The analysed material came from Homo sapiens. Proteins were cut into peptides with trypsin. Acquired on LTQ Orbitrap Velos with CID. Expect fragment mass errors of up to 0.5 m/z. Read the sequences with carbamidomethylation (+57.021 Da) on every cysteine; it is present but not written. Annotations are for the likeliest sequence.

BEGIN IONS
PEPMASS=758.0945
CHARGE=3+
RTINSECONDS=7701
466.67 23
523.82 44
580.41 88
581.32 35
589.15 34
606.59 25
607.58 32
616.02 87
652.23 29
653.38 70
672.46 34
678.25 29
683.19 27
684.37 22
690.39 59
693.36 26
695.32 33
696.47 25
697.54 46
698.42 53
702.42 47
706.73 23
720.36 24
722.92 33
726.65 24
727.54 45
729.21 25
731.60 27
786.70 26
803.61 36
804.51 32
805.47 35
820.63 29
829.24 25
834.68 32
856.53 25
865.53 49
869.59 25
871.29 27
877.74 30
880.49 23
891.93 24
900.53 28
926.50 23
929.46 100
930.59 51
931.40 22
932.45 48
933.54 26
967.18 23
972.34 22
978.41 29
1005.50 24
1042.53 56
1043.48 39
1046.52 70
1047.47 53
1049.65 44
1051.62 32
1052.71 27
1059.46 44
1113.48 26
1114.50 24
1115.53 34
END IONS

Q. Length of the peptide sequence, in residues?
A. 19 residues.

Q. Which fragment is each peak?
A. 466.67 b8++, 523.82 b9++, 580.41 b10++, 616.02 b11++, 653.38 y5, 672.46 b12++, 690.39 b6, 929.46 y7, 930.59 y7 M+1, 932.45 b8, 933.54 b8 M+1, 1005.50 y17++, 1042.53 y8, 1043.48 y8 M+1, 1046.52 b9, 1047.47 b9 M+1, 1059.46 b18++, 1113.48 y9

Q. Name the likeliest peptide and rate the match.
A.
- R(+10)PNQALLENIALYLTHM(ox)LK(+8) (prob. 99%)

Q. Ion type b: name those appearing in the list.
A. b6, b8, b9, b10, b11, b12 and b18.